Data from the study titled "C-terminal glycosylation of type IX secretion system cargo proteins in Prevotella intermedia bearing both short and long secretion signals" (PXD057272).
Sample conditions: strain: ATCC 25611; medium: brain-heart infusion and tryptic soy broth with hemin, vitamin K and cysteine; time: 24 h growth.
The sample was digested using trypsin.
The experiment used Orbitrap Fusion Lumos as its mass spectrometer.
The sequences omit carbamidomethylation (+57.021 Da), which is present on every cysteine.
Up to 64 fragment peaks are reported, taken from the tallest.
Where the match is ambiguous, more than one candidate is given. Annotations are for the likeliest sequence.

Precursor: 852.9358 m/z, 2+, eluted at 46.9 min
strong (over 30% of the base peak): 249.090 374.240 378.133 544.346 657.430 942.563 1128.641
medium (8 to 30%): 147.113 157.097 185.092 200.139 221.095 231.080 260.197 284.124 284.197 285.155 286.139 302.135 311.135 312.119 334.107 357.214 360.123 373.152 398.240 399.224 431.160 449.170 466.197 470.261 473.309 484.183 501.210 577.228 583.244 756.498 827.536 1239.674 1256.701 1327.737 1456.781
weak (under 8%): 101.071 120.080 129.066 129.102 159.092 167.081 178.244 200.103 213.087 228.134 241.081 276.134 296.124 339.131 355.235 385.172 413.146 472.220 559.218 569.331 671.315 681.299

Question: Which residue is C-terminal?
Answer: K, lysine.

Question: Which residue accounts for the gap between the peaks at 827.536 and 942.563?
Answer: Gap of 115.027 observed, consistent with residue mass 115.027 for aspartate (D).

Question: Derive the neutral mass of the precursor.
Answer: 1703.857 Da, i.e. (m/z − 1.00728) × 2.

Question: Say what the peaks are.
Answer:
y1: 147.11
y2: 260.20
y3: 374.24
y4: 473.31
y5: 544.35
y6: 657.43
y7: 756.50
y8: 827.54
y9: 942.56
y10: 1128.64
y11: 1256.70
y12: 1327.74
y13: 1456.78
b2: 249.09
b3: 378.13
b4: 449.17
b5: 577.23
y1-H2O: 129.10
y3-NH3: 357.21
y11-NH3: 1239.67
b2-CH4SO: 185.09
b2-H2O: 231.08
b3-H2O: 360.12
b4-CH4SO: 385.17
b4-H2O: 431.16
b5-H2O: 559.22
a2: 221.10
int AQ: 200.10
int NL-CO: 200.14
int NL: 228.13
int TEA-H2O: 284.12
int AVI: 284.20
int AVN: 285.16
int DAV: 286.14
int TEA: 302.14
int AVIA: 355.24
int WDA: 373.15
int IAVN: 398.24
int DAVI: 399.22
int WDAV: 472.22
int AQWD: 501.21
imm. Q: 101.07
imm. W: 159.09

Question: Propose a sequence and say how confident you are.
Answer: M[Oxidation]TEAQWDAVIAVNLK
Confidence: very strong, 99%
Not ruled out: nothing close

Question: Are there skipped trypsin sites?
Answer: No site was missed.